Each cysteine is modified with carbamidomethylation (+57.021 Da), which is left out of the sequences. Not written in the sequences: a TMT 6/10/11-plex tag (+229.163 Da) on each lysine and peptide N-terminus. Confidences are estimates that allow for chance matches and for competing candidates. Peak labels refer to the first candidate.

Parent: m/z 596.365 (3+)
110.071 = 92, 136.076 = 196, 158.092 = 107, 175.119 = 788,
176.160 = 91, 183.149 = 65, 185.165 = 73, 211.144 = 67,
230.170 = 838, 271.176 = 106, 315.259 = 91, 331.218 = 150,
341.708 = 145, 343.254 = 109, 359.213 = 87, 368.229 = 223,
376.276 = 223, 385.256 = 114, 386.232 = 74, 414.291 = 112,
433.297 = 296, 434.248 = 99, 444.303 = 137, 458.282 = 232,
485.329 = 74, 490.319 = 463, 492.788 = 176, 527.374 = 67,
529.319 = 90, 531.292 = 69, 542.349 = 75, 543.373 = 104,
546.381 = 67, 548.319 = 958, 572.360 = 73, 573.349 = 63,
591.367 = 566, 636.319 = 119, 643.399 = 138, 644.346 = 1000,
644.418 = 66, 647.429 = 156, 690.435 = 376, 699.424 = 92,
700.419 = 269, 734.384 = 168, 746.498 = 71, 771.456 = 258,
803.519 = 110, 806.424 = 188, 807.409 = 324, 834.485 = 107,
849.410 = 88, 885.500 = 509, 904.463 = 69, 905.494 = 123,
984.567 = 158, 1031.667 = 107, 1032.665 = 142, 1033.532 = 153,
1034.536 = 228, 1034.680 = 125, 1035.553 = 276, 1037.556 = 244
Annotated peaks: y1 +K = 376.276; y2 +G = 433.297; y3 +G = 490.319; y4 +T = 591.367; y5 +V = 690.435; y6 +I = 803.519; b2 +AI = 414.291; b3 +A = 485.329; b4 +G = 542.349; b5 +T = 643.399; b6 +G = 700.419; b7 +A = 771.456; b8 +N = 885.500; b9 +V = 984.567; whole tag = 230.170
Peptide call: AIAGTGANVIVTGGK [99%]
Modified residues: only the fixed ones
Formula: C73[13C]8H141N19[15N]2O23
Theoretical neutral mass: 1786.0718 Da
Matched intensity: 34%
Species: Rattus norvegicus

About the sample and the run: Taxon: Rattus norvegicus. Recorded for this sample: strain: INS-1E; material: cell lysate; medium: Krebs-Ringer bicarbonate HEPES buffer; multiplexed conditions: high glucose 16.7 mM and low glucose 2.5 mM at 5, 30 and 60 min. The proteins were cleaved with trypsin. Data acquired on LTQ Orbitrap Elite.